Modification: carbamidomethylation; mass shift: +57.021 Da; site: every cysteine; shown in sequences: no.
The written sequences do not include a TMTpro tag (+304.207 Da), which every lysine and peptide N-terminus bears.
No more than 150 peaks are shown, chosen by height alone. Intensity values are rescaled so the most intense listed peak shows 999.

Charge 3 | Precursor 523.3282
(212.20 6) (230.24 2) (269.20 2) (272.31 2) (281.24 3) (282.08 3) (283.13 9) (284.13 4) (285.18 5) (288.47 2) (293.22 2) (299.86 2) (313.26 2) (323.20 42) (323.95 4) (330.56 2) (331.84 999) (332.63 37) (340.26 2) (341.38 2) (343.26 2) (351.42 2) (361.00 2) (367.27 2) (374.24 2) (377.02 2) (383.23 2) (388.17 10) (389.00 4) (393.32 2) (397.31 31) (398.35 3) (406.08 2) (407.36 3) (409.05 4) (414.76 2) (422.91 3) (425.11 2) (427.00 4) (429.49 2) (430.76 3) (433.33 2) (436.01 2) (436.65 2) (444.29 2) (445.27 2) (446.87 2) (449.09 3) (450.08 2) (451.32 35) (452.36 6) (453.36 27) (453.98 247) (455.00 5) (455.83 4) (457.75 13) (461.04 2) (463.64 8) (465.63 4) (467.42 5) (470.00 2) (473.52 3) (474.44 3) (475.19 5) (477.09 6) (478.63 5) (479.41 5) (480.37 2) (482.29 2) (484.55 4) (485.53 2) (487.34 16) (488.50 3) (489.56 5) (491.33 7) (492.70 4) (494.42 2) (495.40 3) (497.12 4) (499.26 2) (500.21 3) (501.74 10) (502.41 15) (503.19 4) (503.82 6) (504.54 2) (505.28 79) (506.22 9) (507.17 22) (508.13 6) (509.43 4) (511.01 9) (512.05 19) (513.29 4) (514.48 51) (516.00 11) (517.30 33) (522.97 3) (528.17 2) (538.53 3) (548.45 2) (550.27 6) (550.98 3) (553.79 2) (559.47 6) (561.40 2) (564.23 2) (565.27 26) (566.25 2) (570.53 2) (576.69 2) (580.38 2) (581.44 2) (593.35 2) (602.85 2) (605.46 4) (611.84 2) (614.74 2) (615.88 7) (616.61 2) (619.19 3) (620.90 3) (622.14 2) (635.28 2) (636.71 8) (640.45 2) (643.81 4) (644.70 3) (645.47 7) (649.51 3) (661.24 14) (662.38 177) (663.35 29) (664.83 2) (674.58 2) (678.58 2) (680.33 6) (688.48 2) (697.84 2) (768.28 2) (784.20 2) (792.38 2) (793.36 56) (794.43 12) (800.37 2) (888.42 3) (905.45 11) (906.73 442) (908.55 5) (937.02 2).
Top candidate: IFDLLPNK 99%
Theoretical neutral mass: 1566.9631 Da | Mass error: -0.2 ppm | Matched intensity: 72% | Observed mass: 1566.963 Da
Matched peaks: 331.84 [y3(2+)], 397.31 [b4(2+)], 451.32 [y1], 452.36 [y1+i], 453.98 [b5(2+)], 517.30 [p-H2O(3+)], 662.38 [y3], 663.35 [y3+i], 793.36 [b4], 794.43 [b4+i], 906.73 [b5]

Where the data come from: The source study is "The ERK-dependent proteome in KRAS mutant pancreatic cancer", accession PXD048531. Species sampled: Homo sapiens. Sample conditions: material: cultured cells; health: pancreatic ductal adenocarcinoma (KRAS mutant); extract: total peptides (global proteome); multiplexed conditions: SCH772984 1 uM vs vehicle (DMSO), 1 h and 24 h; fraction: 8. Proteolysis: trypsin. Fragment spectra were generated by CID and measured on Orbitrap Fusion Lumos. Expect fragment mass errors of up to 0.5 m/z.